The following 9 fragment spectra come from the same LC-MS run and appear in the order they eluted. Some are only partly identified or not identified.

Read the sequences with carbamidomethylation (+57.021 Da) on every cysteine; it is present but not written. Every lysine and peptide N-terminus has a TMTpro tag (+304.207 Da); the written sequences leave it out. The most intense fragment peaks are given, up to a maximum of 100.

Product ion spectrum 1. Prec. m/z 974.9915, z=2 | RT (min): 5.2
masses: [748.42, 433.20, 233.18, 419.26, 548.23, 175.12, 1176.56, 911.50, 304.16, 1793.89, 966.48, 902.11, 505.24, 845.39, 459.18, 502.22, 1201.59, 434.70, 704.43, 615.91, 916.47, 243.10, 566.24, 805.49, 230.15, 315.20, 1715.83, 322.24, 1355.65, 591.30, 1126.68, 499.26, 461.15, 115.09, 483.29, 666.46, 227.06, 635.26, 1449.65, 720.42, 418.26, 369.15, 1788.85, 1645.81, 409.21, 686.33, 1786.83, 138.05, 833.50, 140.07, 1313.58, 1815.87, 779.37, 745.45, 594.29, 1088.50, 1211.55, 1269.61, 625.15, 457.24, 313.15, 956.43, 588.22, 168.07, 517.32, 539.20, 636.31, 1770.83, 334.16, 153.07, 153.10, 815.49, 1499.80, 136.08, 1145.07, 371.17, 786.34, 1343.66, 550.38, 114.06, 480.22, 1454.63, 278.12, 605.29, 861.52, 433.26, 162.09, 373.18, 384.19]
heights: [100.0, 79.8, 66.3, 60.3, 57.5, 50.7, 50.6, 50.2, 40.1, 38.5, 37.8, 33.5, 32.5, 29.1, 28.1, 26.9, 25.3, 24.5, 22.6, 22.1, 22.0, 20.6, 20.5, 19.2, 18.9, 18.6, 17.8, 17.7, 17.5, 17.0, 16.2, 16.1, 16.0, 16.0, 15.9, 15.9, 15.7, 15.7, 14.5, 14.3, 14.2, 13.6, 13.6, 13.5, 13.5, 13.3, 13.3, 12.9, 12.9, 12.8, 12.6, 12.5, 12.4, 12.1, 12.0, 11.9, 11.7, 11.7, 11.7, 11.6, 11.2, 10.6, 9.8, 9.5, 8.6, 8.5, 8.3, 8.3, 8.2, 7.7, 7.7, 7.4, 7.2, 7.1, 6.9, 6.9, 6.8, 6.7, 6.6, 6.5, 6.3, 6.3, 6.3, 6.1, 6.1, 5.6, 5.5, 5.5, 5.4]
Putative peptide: NVTELNEPLSN[+0.9840]EER, probability 99%
Precursor error: -1.3 ppm
Bonds covered: 9 of 13
Protein match: 14-3-3 protein gamma (YWHAG, P61981)
Protein positions: 29-42
Measured neutral mass: 1947.968 Da
Identified fragments: 748.42 (b(4)), 433.20 (y(3)), 419.26 (b(1)), 548.23 (y(4)), 175.12 (y(1)), 304.16 (y(2)), 966.48 (parent-NH3 2+), 845.39 (y(7)), 1201.59 (y(10)), 461.15 (int(SN[+0.9840]EE)), 635.26 (y(5)), 720.42 (a(4)), 1645.81 (b(12)), 833.50 (a(5)), 1313.58 (y(11)-NH3), 1088.50 (y(9)), 956.43 (y(8)-H2O), 861.52 (b(5))

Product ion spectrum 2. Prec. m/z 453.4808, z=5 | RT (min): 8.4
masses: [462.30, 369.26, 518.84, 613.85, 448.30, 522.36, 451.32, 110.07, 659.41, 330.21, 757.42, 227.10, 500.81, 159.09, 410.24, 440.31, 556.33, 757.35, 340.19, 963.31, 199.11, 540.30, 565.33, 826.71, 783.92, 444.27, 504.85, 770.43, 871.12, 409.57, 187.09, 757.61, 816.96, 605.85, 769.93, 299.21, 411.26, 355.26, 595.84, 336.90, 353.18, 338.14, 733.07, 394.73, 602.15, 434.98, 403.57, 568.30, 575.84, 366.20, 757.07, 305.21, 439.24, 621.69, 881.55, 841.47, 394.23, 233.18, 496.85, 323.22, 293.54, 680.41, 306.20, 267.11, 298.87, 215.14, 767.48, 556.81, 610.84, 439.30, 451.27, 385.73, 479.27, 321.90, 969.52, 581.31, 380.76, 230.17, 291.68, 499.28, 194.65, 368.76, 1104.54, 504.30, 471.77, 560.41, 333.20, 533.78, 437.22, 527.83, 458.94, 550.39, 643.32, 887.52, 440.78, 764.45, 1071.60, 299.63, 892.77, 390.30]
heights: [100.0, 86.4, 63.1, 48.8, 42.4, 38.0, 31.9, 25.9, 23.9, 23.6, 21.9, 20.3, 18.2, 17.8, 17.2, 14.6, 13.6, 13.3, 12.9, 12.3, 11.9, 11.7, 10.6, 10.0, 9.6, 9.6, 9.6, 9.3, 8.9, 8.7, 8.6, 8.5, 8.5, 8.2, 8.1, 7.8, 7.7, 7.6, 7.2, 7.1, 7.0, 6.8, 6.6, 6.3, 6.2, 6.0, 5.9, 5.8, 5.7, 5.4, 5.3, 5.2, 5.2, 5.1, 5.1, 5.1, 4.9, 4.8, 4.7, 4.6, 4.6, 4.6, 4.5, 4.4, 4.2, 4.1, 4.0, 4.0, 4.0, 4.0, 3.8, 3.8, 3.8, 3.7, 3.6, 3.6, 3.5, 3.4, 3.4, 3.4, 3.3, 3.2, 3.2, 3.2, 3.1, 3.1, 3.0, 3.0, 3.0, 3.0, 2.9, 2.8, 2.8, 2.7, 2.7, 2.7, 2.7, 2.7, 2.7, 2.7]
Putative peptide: KWLPELVEHAK selected as M+1, probability 99%
Bonds covered: 10 of 10
Protein match: Methylmalonate-semialdehyde/malonate-semialdehyde dehydrogenase [acylating], mitochondrial (ALDH6A1, Q02252)
Protein positions: 331-341
Measured neutral mass: 2262.368 Da (M+1 peak)
Identified fragments: 462.30 (b(2) 2+), 369.26 (b(1) 2+), 518.84 (b(3) 2+), 613.85 (y(8) 2+), 522.36 (y(2)), 451.32 (y(1)), 110.07 (imm. H), 659.41 (y(3)), 330.21 (y(3) 2+), 227.10 (int(PE)), 500.81 (y(6) 2+), 159.09 (imm. W), 556.33 (y(7)-H2O 2+), 340.19 (int(LPE)), 199.11 (int(PE-CO)), 565.33 (y(7) 2+), 444.27 (y(5) 2+), 409.57 (y(8) 3+), 394.73 (y(4) 2+), 568.30 (int(PELVE)), 305.21 (whole tag), 267.11 (int(EH)), 556.81 (y(7)-NH3 2+), 385.73 (y(4)-H2O 2+), 437.22 (int(VEHA)), 887.52 (y(5))

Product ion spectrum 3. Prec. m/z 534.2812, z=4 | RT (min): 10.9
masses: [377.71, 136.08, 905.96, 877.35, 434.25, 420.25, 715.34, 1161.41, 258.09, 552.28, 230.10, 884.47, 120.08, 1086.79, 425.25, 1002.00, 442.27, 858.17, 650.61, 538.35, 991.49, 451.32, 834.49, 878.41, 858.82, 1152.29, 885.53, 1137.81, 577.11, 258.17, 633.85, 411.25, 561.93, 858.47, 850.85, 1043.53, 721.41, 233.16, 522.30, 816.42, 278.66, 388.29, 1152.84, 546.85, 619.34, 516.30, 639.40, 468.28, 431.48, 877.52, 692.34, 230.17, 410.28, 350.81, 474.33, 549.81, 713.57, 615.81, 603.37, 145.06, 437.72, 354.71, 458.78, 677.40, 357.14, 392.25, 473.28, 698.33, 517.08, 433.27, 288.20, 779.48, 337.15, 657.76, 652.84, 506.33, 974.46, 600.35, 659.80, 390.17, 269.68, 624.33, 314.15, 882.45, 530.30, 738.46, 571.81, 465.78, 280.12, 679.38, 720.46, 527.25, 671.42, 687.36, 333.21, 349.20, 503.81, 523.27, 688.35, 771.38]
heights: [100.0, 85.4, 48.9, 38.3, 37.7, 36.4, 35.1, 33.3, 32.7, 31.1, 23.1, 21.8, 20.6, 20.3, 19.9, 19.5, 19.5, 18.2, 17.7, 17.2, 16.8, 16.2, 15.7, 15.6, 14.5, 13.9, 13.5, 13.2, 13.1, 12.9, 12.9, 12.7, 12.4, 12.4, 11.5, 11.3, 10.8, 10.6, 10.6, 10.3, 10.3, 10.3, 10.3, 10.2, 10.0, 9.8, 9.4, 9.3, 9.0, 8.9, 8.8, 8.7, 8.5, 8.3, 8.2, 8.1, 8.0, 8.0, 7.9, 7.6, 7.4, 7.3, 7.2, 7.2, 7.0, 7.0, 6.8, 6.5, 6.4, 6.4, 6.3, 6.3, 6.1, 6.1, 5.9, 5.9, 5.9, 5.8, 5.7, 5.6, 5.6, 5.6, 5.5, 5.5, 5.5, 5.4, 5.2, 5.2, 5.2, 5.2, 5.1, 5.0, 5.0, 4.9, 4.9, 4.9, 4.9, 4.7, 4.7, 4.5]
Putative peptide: SCYYLPCFVTSK selected as M+1, probability 99%
Bonds covered: 9 of 11
Protein match: Metalloproteinase inhibitor 3 (TIMP3, P35625)
Protein positions: 149-160
Measured neutral mass: 2133.096 Da (M+1 peak)
Identified fragments: 136.08 (imm. Y), 715.34 (b(3)), 552.28 (b(2)), 120.08 (imm. F), 538.35 (y(2)), 991.49 (b(5)), 451.32 (y(1)), 878.41 (b(4)), 885.53 (y(5)), 619.34 (y(8)-H2O 2+), 639.40 (y(3)), 269.68 (y(2) 2+), 738.46 (y(4)), 571.81 (y(7) 2+), 720.46 (y(4)-H2O)

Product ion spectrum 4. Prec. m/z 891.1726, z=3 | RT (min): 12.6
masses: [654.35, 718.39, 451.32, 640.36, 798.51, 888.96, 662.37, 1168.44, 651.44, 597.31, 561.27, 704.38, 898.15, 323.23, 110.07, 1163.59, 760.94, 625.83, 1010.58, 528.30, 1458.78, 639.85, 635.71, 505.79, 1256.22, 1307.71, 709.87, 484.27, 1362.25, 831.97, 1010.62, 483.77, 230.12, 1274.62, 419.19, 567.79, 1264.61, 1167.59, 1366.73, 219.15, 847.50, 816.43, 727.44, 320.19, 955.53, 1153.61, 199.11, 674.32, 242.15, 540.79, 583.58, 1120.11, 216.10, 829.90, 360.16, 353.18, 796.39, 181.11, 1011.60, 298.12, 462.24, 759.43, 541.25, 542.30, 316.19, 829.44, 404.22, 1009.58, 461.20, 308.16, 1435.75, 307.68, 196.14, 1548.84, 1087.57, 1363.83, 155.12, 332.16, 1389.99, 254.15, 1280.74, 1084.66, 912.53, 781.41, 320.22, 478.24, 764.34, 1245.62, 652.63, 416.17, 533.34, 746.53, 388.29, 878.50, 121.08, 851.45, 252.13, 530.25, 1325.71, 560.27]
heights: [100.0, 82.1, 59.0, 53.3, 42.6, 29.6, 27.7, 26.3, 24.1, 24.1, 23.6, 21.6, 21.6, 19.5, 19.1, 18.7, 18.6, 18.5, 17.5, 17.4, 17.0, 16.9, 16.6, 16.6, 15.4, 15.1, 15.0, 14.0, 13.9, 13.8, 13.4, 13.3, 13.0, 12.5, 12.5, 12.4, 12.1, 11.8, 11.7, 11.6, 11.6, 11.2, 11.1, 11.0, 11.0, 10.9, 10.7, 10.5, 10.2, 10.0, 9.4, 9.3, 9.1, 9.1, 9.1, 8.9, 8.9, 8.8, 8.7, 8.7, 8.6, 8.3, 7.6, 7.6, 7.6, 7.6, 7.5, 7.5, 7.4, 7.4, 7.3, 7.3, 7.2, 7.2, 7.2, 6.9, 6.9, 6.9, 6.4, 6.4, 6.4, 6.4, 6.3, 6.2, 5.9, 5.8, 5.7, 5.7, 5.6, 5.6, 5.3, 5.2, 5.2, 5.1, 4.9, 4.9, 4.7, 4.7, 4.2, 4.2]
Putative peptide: AN[-17.0265]ALHATNNLQIIPDFSLK, probability 65%; or another sequence or form, probability 35%
Measured neutral mass: 2670.496 Da
Identified fragments: 654.35 (b(10) 2+), 718.39 (b(11) 2+), 451.32 (y(1)), 640.36 (b(4)-NH3), 798.51 (y(4)), 651.44 (y(3)), 110.07 (imm. H), 1010.58 (y(6)), 505.79 (y(6) 2+), 1307.71 (b(10)), 709.87 (b(11)-NH3 2+), 484.27 (b(7) 2+ isotope), 483.77 (b(7) 2+), 540.79 (b(8) 2+), 360.16 (int(PDF)), 1435.75 (b(11)), 1548.84 (b(12)), 560.27 (int(PDFSL))

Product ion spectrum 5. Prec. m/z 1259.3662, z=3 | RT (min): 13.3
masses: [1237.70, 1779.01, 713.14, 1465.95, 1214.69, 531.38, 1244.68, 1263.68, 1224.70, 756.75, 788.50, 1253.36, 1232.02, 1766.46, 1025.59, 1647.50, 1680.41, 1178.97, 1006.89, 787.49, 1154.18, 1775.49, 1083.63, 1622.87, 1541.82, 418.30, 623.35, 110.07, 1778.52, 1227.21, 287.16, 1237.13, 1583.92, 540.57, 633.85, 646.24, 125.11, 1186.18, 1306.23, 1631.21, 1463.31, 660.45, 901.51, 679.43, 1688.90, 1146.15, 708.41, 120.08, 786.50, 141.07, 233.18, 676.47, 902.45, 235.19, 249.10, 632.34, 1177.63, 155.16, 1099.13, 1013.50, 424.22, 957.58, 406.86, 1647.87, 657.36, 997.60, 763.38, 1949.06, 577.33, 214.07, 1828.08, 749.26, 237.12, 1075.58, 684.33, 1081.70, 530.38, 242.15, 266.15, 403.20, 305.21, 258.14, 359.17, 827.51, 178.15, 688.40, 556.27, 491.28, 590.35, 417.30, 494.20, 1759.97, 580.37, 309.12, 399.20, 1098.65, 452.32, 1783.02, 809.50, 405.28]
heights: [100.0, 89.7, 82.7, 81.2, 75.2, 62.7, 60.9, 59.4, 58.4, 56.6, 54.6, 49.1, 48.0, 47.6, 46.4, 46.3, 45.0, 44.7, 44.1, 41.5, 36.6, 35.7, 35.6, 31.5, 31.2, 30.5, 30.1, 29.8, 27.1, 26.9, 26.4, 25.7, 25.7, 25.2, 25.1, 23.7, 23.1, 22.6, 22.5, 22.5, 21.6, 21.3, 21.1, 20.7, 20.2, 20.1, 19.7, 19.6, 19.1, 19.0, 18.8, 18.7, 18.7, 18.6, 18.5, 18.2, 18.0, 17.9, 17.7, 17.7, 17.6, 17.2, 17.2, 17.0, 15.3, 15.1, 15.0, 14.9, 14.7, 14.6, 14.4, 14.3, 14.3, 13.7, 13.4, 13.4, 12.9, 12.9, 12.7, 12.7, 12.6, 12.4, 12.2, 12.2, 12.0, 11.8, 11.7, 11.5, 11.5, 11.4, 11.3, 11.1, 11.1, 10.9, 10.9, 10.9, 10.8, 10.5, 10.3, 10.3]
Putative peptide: none found
Measured neutral mass: 3775.077 Da

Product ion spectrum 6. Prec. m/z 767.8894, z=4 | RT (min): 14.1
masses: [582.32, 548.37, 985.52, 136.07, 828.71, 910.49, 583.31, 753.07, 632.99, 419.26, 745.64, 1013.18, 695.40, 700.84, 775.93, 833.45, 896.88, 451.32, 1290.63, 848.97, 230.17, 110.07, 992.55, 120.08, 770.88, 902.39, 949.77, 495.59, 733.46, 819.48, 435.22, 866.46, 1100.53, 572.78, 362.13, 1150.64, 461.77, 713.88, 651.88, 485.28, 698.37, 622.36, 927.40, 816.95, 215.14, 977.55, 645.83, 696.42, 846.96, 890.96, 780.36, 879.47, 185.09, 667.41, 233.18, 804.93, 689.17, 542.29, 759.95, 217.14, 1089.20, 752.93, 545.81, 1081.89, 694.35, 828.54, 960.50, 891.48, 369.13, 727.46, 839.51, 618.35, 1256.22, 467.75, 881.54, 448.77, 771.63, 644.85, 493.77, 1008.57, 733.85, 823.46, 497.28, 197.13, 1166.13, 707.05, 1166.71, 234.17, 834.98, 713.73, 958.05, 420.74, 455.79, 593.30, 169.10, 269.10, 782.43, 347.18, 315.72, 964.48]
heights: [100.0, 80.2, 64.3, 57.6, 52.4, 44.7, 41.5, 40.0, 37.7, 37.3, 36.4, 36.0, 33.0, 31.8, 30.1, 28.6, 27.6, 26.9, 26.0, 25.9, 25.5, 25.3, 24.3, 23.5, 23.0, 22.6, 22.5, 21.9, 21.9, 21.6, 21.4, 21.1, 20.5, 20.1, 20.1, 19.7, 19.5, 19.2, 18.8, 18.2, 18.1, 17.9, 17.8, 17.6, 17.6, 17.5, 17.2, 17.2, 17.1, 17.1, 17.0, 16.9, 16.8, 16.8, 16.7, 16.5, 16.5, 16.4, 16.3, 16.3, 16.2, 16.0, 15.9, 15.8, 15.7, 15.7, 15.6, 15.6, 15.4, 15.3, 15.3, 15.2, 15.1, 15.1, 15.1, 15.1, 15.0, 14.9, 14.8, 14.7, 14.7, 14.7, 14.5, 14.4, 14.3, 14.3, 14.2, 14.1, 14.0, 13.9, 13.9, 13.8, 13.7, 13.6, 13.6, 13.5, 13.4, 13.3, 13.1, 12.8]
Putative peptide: NYISQYSEIAIQMMMHM[+15.9949]QPK selected as M+1, probability 70%; or another sequence or form, probability 30%
Measured neutral mass: 3067.528 Da (M+1 peak)
Identified fragments: 582.32 (b(2)), 548.37 (y(2)), 136.07 (imm. Y), 910.49 (b(5)), 419.26 (b(1)), 695.40 (b(3)), 451.32 (y(1)), 110.07 (imm. H), 667.41 (a(3)), 823.46 (y(4)), 782.43 (b(4))

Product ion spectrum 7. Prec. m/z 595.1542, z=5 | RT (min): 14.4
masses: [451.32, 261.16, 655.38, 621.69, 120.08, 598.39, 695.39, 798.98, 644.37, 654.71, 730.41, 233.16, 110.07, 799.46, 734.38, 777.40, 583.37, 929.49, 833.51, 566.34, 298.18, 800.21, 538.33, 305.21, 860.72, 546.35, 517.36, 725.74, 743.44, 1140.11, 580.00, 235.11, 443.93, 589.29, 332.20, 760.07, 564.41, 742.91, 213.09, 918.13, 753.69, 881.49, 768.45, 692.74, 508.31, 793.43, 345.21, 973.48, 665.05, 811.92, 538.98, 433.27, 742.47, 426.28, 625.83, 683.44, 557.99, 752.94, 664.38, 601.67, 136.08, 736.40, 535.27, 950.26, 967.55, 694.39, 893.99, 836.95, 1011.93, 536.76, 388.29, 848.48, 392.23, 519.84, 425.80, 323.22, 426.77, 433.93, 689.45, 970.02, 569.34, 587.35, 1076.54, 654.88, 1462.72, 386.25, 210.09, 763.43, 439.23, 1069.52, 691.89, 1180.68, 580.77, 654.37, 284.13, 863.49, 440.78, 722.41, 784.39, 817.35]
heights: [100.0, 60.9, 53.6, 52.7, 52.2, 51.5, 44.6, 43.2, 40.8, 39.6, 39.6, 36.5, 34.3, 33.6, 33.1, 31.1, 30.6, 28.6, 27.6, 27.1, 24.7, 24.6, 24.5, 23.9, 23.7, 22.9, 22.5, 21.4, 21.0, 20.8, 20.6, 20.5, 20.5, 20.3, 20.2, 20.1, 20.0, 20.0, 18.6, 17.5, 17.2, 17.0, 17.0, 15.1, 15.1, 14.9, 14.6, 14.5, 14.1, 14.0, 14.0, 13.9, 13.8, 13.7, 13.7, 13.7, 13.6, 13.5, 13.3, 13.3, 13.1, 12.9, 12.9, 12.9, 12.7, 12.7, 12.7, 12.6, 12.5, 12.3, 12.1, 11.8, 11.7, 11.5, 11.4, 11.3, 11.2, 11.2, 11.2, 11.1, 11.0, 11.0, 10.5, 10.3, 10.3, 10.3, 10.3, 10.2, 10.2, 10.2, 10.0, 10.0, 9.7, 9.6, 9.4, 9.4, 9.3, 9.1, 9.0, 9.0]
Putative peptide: QIPVHPVPDPLVHEVLNLAFK selected as M+1, probability 99%
Bonds covered: 11 of 20
Protein match: Protein furry homolog-like (FRYL, O94915)
Protein positions: 137-157
Measured neutral mass: 2970.735 Da (M+1 peak)
Identified fragments: 451.32 (y(1)), 621.69 (b(14) 3+), 120.08 (imm. F), 598.39 (y(2)), 798.98 (b(12) 2+), 644.37 (b(9) 2+), 654.71 (b(15) 3+), 730.41 (b(17) 3+), 110.07 (imm. H), 833.51 (y(12)-H2O 2+), 538.33 (b(7) 2+), 305.21 (whole tag), 546.35 (b(2)), 743.44 (parent 4+), 332.20 (int(LAF)), 433.27 (b(1)), 742.47 (b(4))

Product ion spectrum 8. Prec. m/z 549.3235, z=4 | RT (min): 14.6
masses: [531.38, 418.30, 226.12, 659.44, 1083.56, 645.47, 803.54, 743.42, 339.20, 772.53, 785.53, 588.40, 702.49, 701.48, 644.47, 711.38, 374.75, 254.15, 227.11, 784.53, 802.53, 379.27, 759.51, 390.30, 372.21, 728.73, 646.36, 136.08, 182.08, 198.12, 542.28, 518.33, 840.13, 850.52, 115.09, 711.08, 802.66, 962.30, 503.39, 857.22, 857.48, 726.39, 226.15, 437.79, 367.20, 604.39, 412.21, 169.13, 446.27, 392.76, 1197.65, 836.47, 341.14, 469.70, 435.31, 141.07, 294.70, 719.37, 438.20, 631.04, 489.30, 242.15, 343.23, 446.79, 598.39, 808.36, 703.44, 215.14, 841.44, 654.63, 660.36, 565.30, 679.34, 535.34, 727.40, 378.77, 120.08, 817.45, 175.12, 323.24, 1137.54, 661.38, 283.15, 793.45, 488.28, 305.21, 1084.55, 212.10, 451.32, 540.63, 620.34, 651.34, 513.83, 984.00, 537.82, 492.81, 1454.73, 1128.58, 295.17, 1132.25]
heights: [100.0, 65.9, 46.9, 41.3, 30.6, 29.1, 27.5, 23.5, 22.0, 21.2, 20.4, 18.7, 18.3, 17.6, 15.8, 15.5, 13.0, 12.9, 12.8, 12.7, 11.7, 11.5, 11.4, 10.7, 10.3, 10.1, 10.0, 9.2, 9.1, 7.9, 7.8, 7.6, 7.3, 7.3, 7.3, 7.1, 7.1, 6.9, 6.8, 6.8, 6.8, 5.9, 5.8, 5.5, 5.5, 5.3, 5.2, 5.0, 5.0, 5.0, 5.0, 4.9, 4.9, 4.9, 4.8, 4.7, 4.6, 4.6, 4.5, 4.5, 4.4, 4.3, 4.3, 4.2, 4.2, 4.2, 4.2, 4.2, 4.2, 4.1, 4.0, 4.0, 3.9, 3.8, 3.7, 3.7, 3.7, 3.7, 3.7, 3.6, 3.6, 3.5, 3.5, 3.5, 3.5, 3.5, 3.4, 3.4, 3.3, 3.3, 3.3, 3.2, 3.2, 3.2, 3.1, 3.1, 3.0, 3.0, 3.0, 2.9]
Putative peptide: LIQIPQLPENPPNFLR selected as M+1, probability 99%
Bonds covered: 8 of 15
Protein match: Huntingtin-interacting protein 1 (HIP1, O00291)
Protein positions: 285-300
Measured neutral mass: 2193.265 Da (M+1 peak)
Identified fragments: 531.38 (b(2)), 418.30 (b(1)), 659.44 (b(3)), 1083.56 (y(9)), 743.42 (y(6)), 339.20 (int(QIP)), 772.53 (b(4)), 711.38 (y(12) 2+), 390.30 (a(1)), 372.21 (y(6) 2+), 646.36 (y(5)), 542.28 (y(9) 2+), 503.39 (a(2)), 726.39 (y(6)-NH3), 341.14 (int(PEN)), 438.20 (int(PENP)), 565.30 (int(PQLPE)), 679.34 (int(PQLPEN)), 120.08 (imm. F), 175.12 (y(1)), 305.21 (whole tag)

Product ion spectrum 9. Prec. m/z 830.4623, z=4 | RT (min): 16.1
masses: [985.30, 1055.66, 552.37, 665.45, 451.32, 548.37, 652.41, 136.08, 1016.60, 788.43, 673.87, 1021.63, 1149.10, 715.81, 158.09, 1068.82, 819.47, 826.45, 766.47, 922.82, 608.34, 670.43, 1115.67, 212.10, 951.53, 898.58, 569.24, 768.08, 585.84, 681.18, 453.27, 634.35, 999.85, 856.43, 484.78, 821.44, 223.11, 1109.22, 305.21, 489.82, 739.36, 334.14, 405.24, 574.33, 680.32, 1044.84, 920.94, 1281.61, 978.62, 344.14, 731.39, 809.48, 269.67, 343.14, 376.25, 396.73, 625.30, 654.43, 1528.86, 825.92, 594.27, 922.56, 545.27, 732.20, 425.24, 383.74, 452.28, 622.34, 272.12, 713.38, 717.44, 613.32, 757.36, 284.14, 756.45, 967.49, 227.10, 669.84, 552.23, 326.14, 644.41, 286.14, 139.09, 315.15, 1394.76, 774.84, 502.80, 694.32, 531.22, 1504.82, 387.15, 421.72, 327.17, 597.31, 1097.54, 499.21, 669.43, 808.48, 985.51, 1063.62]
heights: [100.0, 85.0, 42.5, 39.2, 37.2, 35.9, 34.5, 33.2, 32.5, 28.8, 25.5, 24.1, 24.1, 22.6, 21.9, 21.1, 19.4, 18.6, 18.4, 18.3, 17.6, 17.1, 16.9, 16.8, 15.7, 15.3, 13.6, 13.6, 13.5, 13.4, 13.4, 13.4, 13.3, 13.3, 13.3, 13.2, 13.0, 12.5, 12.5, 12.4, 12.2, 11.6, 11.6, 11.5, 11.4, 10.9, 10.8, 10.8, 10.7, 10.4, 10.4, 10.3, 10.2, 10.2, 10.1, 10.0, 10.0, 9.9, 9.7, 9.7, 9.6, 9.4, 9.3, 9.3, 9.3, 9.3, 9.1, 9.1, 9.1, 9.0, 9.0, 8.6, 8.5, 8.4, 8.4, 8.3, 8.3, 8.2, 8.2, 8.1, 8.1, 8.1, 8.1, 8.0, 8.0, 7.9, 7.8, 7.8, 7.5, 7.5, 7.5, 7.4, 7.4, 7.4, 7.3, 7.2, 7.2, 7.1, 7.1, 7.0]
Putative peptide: FSIRLVPN[+0.9840]MTPEVVGEQVTSYLTK selected as M+1, probability 80%; or another sequence or form, probability 20%
Measured neutral mass: 3317.820 Da (M+1 peak)
Identified fragments: 552.37 (y(2)), 665.45 (y(3)), 451.32 (y(1)), 652.41 (b(3)), 136.08 (imm. Y), 1016.60 (y(6)), 1115.67 (y(7)), 305.21 (whole tag), 1528.86 (y(11)), 425.24 (int(LVPN[+0.9840])), 452.28 (b(1)), 286.14 (int(VGE))

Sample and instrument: Sample: Homo sapiens. Experimental condition: run type: fraction series; material: spinal cord tissue; extract: high-pH reversed-phase peptide fraction; fraction: 28. enzyme=trypsin. The instrument in this experiment was Orbitrap Astral; ions were fragmented by HCD.